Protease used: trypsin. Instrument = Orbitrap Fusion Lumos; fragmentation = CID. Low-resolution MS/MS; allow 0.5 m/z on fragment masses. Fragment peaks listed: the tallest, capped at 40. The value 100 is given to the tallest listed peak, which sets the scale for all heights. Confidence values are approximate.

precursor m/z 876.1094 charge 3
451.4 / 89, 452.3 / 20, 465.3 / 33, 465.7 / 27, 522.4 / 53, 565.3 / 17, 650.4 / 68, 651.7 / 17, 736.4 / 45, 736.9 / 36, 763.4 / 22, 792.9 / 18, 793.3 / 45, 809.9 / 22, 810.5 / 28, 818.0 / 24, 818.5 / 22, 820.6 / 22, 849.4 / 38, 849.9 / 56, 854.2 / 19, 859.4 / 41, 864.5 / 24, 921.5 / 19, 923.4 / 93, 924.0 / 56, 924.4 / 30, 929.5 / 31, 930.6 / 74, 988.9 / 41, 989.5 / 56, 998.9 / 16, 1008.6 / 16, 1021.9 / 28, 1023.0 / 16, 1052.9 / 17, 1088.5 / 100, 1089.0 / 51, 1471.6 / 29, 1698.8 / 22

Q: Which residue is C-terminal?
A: It is lysine (K).

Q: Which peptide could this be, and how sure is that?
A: [TMTpro]-SIFDDDMDDIFSTGIQAK[TMTpro] [very high, 99%]

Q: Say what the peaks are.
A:
451.4  y1
452.3  y1 13C
522.4  y2
650.4  y3
736.4  b10^2
763.4  y4
809.9  b11^2
820.6  y5
921.5  y6
923.4  b14-H2O^2
930.6  y14^2
988.9  b15^2
1008.6  y7
1088.5  b17^2
1471.6  b10